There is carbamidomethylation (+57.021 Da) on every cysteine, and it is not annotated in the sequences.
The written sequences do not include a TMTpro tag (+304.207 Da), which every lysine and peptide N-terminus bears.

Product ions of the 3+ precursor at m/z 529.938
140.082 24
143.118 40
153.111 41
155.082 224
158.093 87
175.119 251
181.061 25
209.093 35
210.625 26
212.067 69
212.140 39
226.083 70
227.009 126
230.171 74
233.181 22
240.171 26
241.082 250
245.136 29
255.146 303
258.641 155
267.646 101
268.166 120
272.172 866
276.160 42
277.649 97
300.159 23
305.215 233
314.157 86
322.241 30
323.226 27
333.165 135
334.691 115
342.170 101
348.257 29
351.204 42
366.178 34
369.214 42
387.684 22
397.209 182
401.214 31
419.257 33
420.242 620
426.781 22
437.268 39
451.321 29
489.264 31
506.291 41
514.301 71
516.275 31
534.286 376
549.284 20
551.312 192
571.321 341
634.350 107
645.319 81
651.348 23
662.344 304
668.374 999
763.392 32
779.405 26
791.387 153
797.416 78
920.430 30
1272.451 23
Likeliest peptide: DNQEEPGLEPR, 0.99
Modified residues: only the fixed ones
Molecular formula: C60[13C]7H107N17[15N]2O25
Intensity explained: 73%
Cleavages seen: 10 of 10
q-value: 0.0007
From protein: CAAX prenyl protease (Zmpste24, A6IS04)
Protein's organism: Rattus norvegicus
Measured neutral mass: 1586.792 Da
Order not shown by the fragments: none
Annotated peaks:
175.12  y1
272.17  y2
401.21  y3
514.30  y4
571.32  y5
668.37  y6
334.69  y6^2
797.42  y7
420.24  b1
534.29  b2
662.34  b3
791.39  b4
920.43  b5
158.09  y1-NH3
255.15  y2-NH3
277.65  y5-NH3^2
651.35  y6-NH3
779.41  y7-H2O
516.28  b2-H2O
645.32  b3-NH3
506.29  a2
634.35  a3
763.39  a4
155.08  internal-PG
268.17  internal-PGL
300.16  internal-GLE
397.21  internal-EPGL
305.22  whole tag

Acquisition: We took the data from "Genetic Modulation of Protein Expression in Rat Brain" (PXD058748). Sample organism: Rattus norvegicus. Digestion enzyme: trypsin. How were the spectra acquired? On Orbitrap Fusion, using HCD.